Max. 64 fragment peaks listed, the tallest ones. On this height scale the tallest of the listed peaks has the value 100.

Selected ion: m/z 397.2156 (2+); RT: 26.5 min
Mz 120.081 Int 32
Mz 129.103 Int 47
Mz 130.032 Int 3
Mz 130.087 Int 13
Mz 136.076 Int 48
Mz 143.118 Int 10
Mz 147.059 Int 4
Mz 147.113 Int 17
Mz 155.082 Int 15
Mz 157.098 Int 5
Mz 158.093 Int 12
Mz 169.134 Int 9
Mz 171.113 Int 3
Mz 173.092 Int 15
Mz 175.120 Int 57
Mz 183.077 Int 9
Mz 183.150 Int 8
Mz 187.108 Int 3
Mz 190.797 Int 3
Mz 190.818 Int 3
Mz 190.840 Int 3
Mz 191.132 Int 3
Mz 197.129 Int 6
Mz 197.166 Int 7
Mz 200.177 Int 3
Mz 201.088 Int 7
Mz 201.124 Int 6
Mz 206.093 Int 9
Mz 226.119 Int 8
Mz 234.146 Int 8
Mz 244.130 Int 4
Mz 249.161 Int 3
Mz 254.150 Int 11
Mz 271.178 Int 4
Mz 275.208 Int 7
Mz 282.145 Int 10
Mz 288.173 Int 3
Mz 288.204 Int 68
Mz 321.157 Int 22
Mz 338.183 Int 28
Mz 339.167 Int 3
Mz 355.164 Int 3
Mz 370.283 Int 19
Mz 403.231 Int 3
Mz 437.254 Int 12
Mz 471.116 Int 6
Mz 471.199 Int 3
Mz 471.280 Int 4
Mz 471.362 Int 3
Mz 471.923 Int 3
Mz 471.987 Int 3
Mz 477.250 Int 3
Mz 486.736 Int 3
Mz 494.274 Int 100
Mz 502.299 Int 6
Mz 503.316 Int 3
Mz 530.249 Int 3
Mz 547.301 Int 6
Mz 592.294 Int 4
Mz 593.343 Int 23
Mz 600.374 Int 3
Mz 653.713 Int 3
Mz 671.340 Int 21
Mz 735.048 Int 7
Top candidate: EAVGVYR
Match confidence: confident
Precursor error: +4.6 ppm
Bond coverage: 5 of 6
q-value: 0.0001
Precursor neutral mass: 792.417 Da
Residues the ladder does not order: E1-A2
Assigned peaks: 494.274 -> y4, 175.120 -> y1, 136.076 -> imm(Y), 129.103 -> int VG-CO, 338.183 -> y2, 593.343 -> y5, 321.157 -> y2-NH3, 173.092 -> a2, 437.254 -> y3, 158.093 -> y1-NH3, 282.145 -> b3-H2O, 143.118 -> int AV-CO, 183.077 -> b2-H2O, 201.088 -> b2, 157.098 -> int VG, 339.167 -> b4-H2O, 477.250 -> y4-NH3, 171.113 -> int AV

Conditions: organism=Homo sapiens. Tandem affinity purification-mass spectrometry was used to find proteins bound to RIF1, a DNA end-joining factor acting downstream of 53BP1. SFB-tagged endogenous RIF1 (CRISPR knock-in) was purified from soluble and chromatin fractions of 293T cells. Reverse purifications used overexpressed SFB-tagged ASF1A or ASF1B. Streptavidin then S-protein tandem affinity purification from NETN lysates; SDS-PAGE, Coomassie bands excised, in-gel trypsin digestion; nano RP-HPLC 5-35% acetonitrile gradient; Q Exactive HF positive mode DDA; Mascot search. Conditions of this sample: strain: HEK293T; material: cells; genotype: SFB tag knock-in at endogenous RIF1 N-terminus; treatment: bait: SFB-RIF1; extract: chromatin fraction, tandem affinity purification. Proteins were digested with trypsin. Instrument and fragmentation method: Q Exactive HF, HCD.